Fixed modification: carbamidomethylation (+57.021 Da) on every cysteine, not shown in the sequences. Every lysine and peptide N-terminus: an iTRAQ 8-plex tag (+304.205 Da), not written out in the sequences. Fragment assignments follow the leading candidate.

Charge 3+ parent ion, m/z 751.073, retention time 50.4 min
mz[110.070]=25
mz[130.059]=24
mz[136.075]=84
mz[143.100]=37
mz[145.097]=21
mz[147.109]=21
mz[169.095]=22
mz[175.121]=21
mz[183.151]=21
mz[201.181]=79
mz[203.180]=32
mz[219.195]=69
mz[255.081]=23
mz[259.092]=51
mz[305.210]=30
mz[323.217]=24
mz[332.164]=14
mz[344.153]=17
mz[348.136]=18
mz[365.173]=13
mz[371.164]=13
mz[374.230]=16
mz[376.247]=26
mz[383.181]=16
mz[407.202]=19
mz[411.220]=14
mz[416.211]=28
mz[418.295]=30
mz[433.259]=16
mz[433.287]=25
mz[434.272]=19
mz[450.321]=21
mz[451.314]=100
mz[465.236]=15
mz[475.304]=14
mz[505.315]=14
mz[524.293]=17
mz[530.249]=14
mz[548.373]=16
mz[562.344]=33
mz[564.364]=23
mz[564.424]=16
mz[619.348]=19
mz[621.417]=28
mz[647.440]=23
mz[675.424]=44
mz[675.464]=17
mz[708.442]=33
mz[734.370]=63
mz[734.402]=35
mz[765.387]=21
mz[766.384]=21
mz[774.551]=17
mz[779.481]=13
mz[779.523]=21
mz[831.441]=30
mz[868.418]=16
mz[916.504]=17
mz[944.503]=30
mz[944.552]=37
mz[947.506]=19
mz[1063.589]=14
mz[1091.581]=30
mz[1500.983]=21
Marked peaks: 451.314 y(1) +K; 621.417 y(3) +GL; 708.442 y(4) +S; 779.481 y(5) +A; 433.259 b(1) +Q; 619.348 b(2) +W; 734.370 b(3) +D; 831.441 b(4) +P; 944.503 b(5) +I; 1091.581 b(6) +F; 916.504 a(5); 136.075 immonium Y; 305.210 cleaved tag
Peptide call: QWDPIFMSYASGLK [0.99]
PTMs: only the fixed ones | Monoisotopic mass: 2250.1968 Da | Intensity explained: 29% | Bonds covered: 10 of 13 | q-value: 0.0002 | Residues the ladder does not order: M7-Y9, G12-L13

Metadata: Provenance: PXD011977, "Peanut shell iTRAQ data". The material is from Arachis hypogaea. Digestion was done with trypsin. Measurements were performed with TripleTOF 5600 as the instrument.